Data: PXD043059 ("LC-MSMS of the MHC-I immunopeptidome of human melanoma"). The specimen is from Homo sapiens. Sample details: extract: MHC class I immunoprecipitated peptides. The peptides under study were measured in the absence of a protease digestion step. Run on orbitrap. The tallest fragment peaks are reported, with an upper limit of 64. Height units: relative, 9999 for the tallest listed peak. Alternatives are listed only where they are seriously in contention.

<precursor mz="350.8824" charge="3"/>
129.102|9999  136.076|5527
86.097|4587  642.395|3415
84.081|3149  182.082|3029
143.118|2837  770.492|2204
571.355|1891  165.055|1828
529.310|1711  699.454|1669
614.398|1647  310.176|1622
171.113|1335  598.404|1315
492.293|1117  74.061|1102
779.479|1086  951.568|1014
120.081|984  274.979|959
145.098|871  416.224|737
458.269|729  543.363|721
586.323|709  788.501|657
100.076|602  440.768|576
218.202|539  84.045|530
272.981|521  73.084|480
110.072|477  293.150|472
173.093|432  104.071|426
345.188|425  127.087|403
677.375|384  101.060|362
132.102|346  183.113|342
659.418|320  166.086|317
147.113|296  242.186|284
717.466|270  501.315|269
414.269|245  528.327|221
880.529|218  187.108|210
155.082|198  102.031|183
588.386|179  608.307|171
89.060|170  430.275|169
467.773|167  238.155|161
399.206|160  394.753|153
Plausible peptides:
  VATSRIIKY | 0.99
Modified residues: none
Formula: C48H83N13O13
Monoisotopic mass: 1049.6233 Da
Error: +1.9 ppm
Explained intensity: 40%
Bond coverage: 5 of 8
From protein: Protein TEX261 (TEX261, Q6UWH6)
Neutral mass: 1049.625 Da
Residues whose order the peaks leave open: S4-I7
Fragment assignments: 74.06 (T immonium); 84.08 (K-NH3 immonium); 86.10 (L/I immonium); 136.08 (Y immonium); 143.12 (a2); 171.11 (b2); 182.08 (y1); 293.15 (y2-NH3); 310.18 (y2); 345.19 (internal-TSR); 416.22 (internal-ATSR); 440.77 (y7(2+)); 467.77 (y8-NH3(2+)); 779.48 (y6); 880.53 (y7); 951.57 (y8)